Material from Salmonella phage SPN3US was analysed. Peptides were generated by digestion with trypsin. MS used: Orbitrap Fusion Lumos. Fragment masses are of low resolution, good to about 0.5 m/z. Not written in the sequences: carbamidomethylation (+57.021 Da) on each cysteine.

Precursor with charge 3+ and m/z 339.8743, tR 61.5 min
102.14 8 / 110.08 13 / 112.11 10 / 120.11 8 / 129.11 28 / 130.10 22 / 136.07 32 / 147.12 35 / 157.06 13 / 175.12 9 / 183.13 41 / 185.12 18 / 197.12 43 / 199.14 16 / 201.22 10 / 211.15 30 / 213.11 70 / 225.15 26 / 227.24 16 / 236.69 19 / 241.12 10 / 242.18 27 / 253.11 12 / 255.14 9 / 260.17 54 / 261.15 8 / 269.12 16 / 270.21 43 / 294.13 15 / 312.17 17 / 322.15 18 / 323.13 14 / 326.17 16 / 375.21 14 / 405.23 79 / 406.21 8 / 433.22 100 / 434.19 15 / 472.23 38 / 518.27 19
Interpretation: RLYLPDIK - 0.99
Mods: none
Molecular formula: C48H80N12O12
Theoretical neutral mass: 1016.6019 Da
Precursor error: -0.8 ppm
Intensity explained: 51%
Backbone bonds with an ion: 6 of 7
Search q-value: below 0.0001
Observed mass: 1016.601 Da
Peaks accounted for: 147.12 = y1 +K, 260.17 = y2 +I, 375.21 = y3 +D, 472.23 = y4 +P, 236.69 = y4^2, 270.21 = b2 +RL, 433.22 = b3 +Y, 322.15 = b5^2 +LP, 253.11 = b2-NH3, 405.23 = a3, 129.11 = a1 or y1-H2O, 242.18 = a2 or y2-H2O, 136.07 = Y immonium, 434.19 = b3 isotope